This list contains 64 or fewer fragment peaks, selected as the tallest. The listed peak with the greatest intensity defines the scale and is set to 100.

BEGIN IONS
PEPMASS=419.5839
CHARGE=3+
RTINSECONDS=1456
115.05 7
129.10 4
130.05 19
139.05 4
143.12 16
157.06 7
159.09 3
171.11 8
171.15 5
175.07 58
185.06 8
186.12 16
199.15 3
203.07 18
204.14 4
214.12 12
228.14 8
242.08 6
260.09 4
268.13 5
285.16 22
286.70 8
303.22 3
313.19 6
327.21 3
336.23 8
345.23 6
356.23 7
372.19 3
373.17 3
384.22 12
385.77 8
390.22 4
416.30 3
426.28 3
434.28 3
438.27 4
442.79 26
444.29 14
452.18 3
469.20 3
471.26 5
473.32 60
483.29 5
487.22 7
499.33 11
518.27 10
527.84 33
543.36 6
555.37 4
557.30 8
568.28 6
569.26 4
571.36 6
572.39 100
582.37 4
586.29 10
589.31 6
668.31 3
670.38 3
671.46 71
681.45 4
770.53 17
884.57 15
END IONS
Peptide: DSGLNVVVGLRK, 0.99
Modified residues: none; Share of listed intensity explained: 82%; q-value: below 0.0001; Taxon: Methanococcus maripaludis; Measured neutral mass: 1255.730 Da; Residues the ladder does not order: R11-K12
Fragment assignments: 129.10 y1-H2O; 143.12 GL-CO internal; 171.11 GL internal; 171.15 VV-CO internal; 175.07 a2; 185.06 b2-H2O; 186.12 NV-CO internal; 199.15 VV internal; 203.07 b2; 214.12 NV internal; 228.14 LN internal; 242.08 b3-H2O; 260.09 b3; 285.16 GLN internal; 286.70 y5 2+; 303.22 y2; 313.19 NVV internal; 327.21 LNV internal; 336.23 y6 2+; 372.19 SGLN internal; 373.17 b4; 384.22 GLNV internal; 385.77 y7 2+; 416.30 y3; 426.28 VGLR internal; 434.28 y8-NH3 2+; 442.79 y8 2+; 469.20 b5-H2O; 473.32 y4; 487.22 b5; 499.33 y9 2+; 527.84 y10 2+; 555.37 y5-NH3; 568.28 b6-H2O; 569.26 b6-NH3; 571.36 y11 2+; 572.39 y5; 586.29 b6; 671.46 y6; 770.53 y7; 884.57 y8
Probable co-eluting peptide: IKAEDIAGAWGK/3 at m/z 420.23, with 204.14 y2; 390.22 y3; 518.27 y5; 557.30 b5; 589.31 y6; 670.38 b6

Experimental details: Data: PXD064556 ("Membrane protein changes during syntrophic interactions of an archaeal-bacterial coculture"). The study's record names Nitratidesulfovibrio vulgaris str. Hildenborough and Methanococcus maripaludis S2. Recorded for this sample: treatment: monoculture; material: whole cells; medium: CCMA medium, anaerobic, 37 °C; time: stationary phase. Protein cleavage by trypsin. The fragmentation method was HCD, and the measurements were made on Orbitrap Exploris 480.